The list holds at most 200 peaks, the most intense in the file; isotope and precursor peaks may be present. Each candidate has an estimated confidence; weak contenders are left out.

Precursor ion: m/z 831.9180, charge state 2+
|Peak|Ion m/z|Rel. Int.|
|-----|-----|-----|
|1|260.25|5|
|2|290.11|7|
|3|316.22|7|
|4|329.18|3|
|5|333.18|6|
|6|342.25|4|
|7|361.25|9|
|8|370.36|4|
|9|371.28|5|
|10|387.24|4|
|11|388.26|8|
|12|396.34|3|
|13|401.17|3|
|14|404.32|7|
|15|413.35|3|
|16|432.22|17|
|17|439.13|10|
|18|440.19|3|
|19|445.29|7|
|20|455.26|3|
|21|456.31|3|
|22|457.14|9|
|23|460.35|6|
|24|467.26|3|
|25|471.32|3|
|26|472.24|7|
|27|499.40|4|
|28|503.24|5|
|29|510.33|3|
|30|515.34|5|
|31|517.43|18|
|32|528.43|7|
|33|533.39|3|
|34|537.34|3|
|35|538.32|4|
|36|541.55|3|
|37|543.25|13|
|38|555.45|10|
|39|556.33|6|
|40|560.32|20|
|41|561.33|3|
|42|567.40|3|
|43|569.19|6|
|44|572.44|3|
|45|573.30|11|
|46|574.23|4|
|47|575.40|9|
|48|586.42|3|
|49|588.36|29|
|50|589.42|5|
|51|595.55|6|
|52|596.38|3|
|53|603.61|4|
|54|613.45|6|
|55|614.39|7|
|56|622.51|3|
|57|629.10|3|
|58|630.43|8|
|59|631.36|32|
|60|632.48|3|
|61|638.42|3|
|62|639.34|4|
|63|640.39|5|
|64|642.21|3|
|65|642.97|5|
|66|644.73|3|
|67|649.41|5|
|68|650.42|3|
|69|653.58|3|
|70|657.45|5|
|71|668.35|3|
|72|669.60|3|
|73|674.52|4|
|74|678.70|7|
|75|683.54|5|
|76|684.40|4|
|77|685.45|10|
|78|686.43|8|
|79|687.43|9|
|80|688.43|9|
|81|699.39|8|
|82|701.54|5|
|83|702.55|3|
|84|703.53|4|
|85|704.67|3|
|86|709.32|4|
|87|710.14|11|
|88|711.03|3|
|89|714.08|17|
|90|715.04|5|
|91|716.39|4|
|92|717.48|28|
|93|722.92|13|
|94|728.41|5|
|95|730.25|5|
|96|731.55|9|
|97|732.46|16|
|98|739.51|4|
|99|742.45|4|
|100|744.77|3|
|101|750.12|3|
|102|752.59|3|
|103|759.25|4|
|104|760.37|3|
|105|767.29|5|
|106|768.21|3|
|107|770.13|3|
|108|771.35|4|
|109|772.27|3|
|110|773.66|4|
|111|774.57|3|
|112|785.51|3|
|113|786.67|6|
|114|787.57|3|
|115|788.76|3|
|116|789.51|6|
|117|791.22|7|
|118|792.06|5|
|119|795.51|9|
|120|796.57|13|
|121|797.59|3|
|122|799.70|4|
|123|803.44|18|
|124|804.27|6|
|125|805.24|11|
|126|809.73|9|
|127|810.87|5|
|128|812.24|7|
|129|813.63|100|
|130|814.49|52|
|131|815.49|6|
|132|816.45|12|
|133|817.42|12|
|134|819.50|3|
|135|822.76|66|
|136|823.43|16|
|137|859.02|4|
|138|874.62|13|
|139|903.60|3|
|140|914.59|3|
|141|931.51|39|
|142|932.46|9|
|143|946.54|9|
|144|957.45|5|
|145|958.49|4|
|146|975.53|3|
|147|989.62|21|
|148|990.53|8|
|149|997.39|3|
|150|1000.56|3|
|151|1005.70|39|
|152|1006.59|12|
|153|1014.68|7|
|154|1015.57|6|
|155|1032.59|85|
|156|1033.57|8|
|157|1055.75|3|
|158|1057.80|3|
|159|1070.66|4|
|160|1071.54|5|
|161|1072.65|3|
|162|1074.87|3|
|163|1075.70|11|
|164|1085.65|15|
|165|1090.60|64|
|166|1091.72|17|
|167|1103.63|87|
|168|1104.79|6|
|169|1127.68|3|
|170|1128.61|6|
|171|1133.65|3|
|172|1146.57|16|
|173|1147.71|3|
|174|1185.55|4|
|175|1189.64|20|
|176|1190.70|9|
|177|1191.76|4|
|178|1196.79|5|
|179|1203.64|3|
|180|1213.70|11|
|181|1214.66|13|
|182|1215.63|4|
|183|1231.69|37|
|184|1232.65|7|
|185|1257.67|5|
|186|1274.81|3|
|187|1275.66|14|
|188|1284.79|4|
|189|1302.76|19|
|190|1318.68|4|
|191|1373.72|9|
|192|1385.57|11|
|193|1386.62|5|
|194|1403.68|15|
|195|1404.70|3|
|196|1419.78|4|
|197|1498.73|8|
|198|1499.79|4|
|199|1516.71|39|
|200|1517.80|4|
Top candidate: AFAAAQATVDEAEQIK
Chance of being right: 99%
Molecular formula: C72H115N19O26
Theoretical neutral mass: 1661.8261 Da
Precursor mass error: -2.8 ppm
Intensity explained: 45%
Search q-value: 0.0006
Protein's organism: Butyrivibrio fibrisolvens
Neutral mass: 1661.821 Da
Peaks accounted for:
* 260.25 = y2
* 290.11 = b3
* 361.25 = b4
* 371.28 = y3-NH3
* 388.26 = y3
* 404.32 = a5
* 432.22 = b5
* 517.43 = y4
* 543.25 = b6-NH3
* 560.32 = b6
* 561.33 = b6+i
* 588.36 = y5
* 589.42 = y5+i
* 613.45 = b7-H2O
* 614.39 = b7-NH3
* 631.36 = b7
* 632.48 = b7+i
* 687.43 = y13^2
* 699.39 = y6-H2O
* 714.08 = y14-H2O^2
* 717.48 = y6
* 722.92 = y14^2
* 732.46 = b8
* 796.57 = y15^2
* 822.76 = parent-H2O^2
* 931.51 = y8
* 932.46 = y8+i
* 946.54 = b10
* 1032.59 = y9
* 1033.57 = y9+i
* 1075.70 = b11
* 1085.65 = y10-H2O
* 1103.63 = y10
* 1104.79 = y10+i
* 1128.61 = b12-H2O
* 1146.57 = b12
* 1147.71 = b12+i
* 1213.70 = y11-H2O
* 1214.66 = y11-NH3
* 1215.63 = y11-NH3+i
* 1231.69 = y11
* 1232.65 = y11+i
* 1257.67 = b13-H2O
* 1275.66 = b13
* 1302.76 = y12
* 1373.72 = y13
* 1403.68 = b14
* 1404.70 = b14+i
* 1498.73 = b15-H2O
* 1516.71 = b15
* 1517.80 = b15+i

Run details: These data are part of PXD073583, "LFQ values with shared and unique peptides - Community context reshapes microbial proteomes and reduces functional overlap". Cell pellets sonicated, proteins separated by SDS-PAGE with in-gel digestion, or S-Trap plus basic pH reversed-phase fractionation for pairwise pellets; supernatants enriched with StrataClean beads then gel. C18 nanoLC, CID data-dependent MS/MS on LTQ Orbitrap, Velos Pro or Elite. The sample: medium: YCFA medium. Protein digestion was performed with trypsin. Fragmentation was carried out by CID. The fragment scans are low resolution (about ±0.5 m/z).